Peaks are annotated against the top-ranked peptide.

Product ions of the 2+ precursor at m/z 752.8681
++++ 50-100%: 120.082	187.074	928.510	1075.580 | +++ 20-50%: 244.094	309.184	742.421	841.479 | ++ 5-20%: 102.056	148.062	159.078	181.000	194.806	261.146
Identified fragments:
148.062: y1 +E
261.146: y2 +I
742.421: y6
841.479: y7 +V
928.510: y8 +S
1075.580: y9 +F
187.074: b2 +GE
244.094: b3 +G
159.078: a2
102.056: Imm-E
120.082: Imm-F
First choice: GEGGEFSVDRPIIE
Match confidence: high, 99%
Modified residues: none | Theoretical neutral mass: 1503.7205 Da | Precursor mass error: +0.7 ppm | Matched intensity: 85% | From protein: SERPINE1 mRNA-binding protein 1 (Serbp1, Q9CY58) | Protein positions: 146-159 | Protein's organism: Mus musculus | Order taken from the database: G1-E2, G4-E5, D9-I12

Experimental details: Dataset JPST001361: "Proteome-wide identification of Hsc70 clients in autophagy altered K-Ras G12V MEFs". The sample is from Mus musculus. Sample conditions: strain: mouse embryonic fibroblasts, K-Ras G12V; material: cells; extract: Hsc70 co-immunoprecipitation. Protease for the digest: trypsin. Acquisition was done on Q Exactive.